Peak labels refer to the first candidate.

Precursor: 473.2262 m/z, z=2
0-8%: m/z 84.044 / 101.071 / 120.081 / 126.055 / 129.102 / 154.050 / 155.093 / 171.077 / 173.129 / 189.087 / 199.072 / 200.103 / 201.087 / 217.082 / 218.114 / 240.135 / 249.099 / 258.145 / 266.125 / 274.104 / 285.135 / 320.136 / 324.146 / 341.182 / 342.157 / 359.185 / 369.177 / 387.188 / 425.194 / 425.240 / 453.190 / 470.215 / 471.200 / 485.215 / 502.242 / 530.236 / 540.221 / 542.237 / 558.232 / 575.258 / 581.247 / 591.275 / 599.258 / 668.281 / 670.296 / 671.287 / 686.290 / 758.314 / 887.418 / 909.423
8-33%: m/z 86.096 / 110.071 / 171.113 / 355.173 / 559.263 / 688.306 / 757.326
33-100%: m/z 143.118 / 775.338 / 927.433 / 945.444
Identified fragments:
218.11 y2
355.17 y3
502.24 y4
559.26 y5
688.31 y6
775.34 y7
171.11 b2
258.15 b3
387.19 b4
591.28 b6
200.10 y2-H2O
201.09 y2-NH3
485.22 y4-NH3
542.24 y5-NH3
670.30 y6-H2O
757.33 y7-H2O
758.31 y7-NH3
240.14 b3-H2O
369.18 b4-H2O
143.12 a2
945.44 p
189.09 int SE-CO
199.07 int SE-H2O
217.08 int SE
266.13 int HQ
274.10 int SEG
285.14 int FH
342.16 int GFH
470.22 int GFHQ
471.20 int EGFH
84.04 immonium E-H2O
86.10 immonium L/I
101.07 immonium Q
110.07 immonium H
120.08 immonium F
Candidates:
1) GLSEGFHQA [almost certain]
PTMs: none | Error: +2.8 ppm | Share of listed intensity explained: 80% | Bonds covered: 6 of 8

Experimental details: Source organism: Homo sapiens. Recorded for this sample: run type: fraction series; strain: SK-N-MC expressing HLA-A*02:01; material: cells; health: Ewing sarcoma; treatment: untreated; extract: HLA class I peptides (bb7.2 immunoprecipitation); fraction: 3. Digestion: none; peptides measured without protease treatment. The mass spectrometer used for acquisition was Orbitrap Fusion.